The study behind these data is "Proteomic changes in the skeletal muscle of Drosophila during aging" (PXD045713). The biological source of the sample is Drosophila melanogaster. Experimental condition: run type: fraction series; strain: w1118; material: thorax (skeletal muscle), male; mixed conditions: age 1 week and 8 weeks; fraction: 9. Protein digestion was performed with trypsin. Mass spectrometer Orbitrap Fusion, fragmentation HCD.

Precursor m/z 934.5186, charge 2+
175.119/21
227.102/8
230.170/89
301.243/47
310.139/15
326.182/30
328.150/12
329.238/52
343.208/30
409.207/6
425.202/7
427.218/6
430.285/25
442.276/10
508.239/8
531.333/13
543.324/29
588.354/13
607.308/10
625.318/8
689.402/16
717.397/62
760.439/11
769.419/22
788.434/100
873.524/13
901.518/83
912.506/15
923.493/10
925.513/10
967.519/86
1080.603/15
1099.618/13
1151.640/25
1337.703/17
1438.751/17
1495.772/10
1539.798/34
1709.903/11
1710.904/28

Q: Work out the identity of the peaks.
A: 175.12 is y1, 227.10 is int. PE, 230.17 is cleaved tag, 301.24 is a1, 310.14 is int. TPE-H2O, 326.18 is y3-NH3, 328.15 is int. TPE, 329.24 is b1, 343.21 is y3, 425.20 is int. PTPE, 427.22 is int. PETV, 430.29 is b2, 442.28 is y4, 531.33 is b3, 543.32 is y5, 588.35 is b4, 625.32 is int. PTPETV, 689.40 is a5, 717.40 is b5, 760.44 is a6, 769.42 is y7, 788.43 is b6, 873.52 is a7, 901.52 is b7, 925.51 is p-H2O^2, 967.52 is y9, 1080.60 is y10, 1099.62 is b9, 1151.64 is y11, 1337.70 is y13, 1438.75 is y14, 1539.80 is y15

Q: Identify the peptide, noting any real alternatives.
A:
* (tmt)-VTTGEAIPTPETVPAR (0.99)

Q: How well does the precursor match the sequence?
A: The deviation from the calculated m/z of 934.5200 is -1.5 ppm.

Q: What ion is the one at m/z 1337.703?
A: The peak at m/z 1337.703 is the ion y13, which here means the last 13 residues (GEAIPTPETVPAR), charge 1+.

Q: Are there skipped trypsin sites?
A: Missed cleavages: none.